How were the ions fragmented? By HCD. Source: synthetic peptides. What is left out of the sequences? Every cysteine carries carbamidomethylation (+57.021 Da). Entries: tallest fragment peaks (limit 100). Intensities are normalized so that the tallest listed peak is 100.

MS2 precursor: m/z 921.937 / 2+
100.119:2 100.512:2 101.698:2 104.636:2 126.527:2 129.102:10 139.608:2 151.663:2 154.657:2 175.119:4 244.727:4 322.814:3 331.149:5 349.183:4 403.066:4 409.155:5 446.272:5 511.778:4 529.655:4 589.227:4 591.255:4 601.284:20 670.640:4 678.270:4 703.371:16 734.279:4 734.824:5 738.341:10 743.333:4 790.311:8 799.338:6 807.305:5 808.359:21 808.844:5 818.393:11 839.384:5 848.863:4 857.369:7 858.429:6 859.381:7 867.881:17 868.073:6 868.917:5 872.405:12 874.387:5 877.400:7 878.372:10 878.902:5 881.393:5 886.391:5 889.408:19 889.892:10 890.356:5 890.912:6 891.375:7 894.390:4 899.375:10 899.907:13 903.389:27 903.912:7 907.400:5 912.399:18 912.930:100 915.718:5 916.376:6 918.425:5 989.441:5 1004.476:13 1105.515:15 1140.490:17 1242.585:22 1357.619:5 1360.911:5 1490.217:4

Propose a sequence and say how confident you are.
VKEEDHTWDQESALR [secure]

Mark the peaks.
y1 175.119, y4 446.272, b5 601.284, y6 703.371, y12-H2O^2 734.824, b6 738.341, y13-H2O^2 799.338, y13^2 808.359, y7 818.393, b7 839.384, y14^2 872.405, prec-H2O^2 912.930, y8 1004.476, y9 1105.515, b9 1140.490, y10 1242.585, y11 1357.619

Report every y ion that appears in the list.
y1, y4, y6, y7, y8, y9, y10, y11, y13 and y14.

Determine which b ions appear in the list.
b5, b6, b7 and b9.

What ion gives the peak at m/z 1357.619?
The ion y11 accounts for m/z 1357.619: the last 11 residues (DHTWDQESALR), charge 1+.